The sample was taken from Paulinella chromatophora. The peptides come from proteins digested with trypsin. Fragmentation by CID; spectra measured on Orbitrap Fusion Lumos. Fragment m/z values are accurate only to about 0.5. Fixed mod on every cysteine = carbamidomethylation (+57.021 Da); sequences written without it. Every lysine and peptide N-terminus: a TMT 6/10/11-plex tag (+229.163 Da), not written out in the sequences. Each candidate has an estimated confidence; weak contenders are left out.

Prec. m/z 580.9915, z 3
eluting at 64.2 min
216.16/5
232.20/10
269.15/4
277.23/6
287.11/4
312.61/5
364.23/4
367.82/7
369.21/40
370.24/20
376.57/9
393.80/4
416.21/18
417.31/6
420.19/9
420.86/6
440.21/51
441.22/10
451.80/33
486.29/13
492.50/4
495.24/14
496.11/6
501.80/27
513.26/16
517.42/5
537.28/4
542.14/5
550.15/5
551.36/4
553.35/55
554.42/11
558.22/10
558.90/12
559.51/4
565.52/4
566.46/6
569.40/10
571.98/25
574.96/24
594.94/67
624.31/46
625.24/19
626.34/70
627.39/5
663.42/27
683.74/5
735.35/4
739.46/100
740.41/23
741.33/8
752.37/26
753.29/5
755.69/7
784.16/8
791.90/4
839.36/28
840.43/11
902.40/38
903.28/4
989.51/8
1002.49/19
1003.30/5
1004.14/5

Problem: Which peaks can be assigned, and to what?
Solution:
232.20	y2 +GR
369.21	y3 +H
440.21	y4 +A
553.35	y5 +L
277.23	y5 2+
624.31	y6 +A
312.61	y6 2+
752.37	y7 +Q
376.57	y7 2+
839.36	y8 +S
420.19	y8 2+
1002.49	y9 +Y
501.80	y9 2+
558.22	y10 2+ +L
663.42	y12 2+ +PI
416.21	b2 +AD
513.26	b3 +P
626.34	b4 +I
739.46	b5 +L
902.40	b6 +Y
451.80	b6 2+
989.51	b7 +S
559.51	b8 2+ +Q
594.94	b9 2+ +A
735.35	y7-NH3
486.29	b7-H2O 2+
495.24	b3-H2O or b7 2+
574.96	p-H2O 3+
417.31	b2 iso1
441.22	y4 iso1
554.42	y5 iso1
625.24	y6 iso1
627.39	b4 iso1
740.41	b5 iso1
753.29	y7 iso1
840.43	y8 iso1
903.28	b6 iso1
1003.30	y9 iso1

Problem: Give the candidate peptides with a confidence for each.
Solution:
* ADPILYSQALAHGR 99%